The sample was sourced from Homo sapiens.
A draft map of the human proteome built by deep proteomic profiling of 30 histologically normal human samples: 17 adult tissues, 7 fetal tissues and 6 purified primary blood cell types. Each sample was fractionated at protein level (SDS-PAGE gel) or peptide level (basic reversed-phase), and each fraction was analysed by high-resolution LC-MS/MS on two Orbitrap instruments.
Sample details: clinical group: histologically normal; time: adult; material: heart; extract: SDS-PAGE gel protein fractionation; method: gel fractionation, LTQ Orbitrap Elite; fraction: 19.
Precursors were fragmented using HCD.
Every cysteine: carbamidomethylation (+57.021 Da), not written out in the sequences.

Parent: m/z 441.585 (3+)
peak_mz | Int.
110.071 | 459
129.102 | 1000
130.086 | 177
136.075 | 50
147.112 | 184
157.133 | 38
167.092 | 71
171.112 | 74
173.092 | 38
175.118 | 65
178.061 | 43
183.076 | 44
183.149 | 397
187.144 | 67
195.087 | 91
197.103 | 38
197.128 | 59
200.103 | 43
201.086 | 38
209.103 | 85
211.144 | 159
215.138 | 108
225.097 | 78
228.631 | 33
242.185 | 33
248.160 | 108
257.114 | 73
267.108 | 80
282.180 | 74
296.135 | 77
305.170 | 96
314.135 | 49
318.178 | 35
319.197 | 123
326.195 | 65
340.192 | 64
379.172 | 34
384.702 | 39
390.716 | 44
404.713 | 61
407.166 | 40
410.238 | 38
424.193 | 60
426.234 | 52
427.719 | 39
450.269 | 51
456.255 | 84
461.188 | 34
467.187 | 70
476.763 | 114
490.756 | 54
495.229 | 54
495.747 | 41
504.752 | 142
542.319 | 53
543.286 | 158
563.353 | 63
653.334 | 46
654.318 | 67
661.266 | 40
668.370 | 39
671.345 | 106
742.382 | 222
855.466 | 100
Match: EIKPLAQSHATK - secure, 99%
Modified residues: none
Formula: C58H99N17O18
Explained intensity: 56%
Protein match: Myoglobin (MB, P02144)
Organism: Homo sapiens
Assignments:
- y1-H2O, 129.102
- H immonium, 110.071
- y7, 742.382
- y1, 147.112
- y1-NH3, 130.086
- y5, 543.286
- y3, 319.197
- y9^2, 476.763
- a2, 215.138
- y2, 248.160
- y6, 671.345
- y8, 855.466
- y4, 456.255
- int. SHA, 296.135
- b5-H2O^2, 282.180
- y6-NH3, 654.318
- b5-H2O, 563.353
- int. AQSH, 424.193
- b4-H2O, 450.269
- y6-H2O, 653.334
- int. PLAQ, 410.238
- y9^3, 318.178
- y4^2, 228.631